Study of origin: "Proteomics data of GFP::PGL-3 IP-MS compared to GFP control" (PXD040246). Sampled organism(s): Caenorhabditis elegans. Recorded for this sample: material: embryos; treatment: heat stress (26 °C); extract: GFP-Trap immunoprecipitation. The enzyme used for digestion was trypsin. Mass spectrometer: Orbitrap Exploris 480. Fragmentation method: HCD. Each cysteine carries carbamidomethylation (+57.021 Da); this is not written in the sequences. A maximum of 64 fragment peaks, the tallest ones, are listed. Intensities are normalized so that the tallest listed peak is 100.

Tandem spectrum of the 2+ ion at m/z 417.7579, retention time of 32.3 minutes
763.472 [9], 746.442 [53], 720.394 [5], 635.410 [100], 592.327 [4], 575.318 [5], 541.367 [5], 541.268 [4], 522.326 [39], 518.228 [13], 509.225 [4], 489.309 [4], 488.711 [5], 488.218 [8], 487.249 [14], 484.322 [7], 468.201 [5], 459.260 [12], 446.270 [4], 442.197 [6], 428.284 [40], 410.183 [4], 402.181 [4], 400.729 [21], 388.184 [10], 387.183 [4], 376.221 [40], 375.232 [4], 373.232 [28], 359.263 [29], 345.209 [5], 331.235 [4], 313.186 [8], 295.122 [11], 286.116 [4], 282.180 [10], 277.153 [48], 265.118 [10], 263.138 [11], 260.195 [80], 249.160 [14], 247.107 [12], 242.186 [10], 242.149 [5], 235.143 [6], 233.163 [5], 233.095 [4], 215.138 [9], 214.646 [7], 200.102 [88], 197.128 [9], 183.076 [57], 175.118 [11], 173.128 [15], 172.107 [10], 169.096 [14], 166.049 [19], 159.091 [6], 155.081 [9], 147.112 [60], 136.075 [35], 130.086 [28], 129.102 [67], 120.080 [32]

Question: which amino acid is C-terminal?
K = lysine.

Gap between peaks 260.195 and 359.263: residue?
Gap of 99.068 observed, consistent with residue mass 99.068 for valine (V).

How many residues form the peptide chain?
The peptide has 7 residues.

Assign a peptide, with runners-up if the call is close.
AQLYVLK
Probability: 99%

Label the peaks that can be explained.
129.102  y1-18
130.086  y1-17
136.075  imm Y
147.112  y1
172.107  a2
183.076  b2-17
200.102  b2
235.143  int YV-28
242.149  int QL
242.186  y2-18
249.160  int LY-28
260.195  y2
263.138  int YV
277.153  int LY
313.186  b3
359.263  y3
376.221  int LYV
522.326  y4
575.318  b5
635.410  y5
746.442  y6-17
763.472  y6

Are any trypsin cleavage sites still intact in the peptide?
Count: 0.

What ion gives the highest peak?
It is y5 at m/z 635.410: the last 5 residues (LYVLK), charge 1+.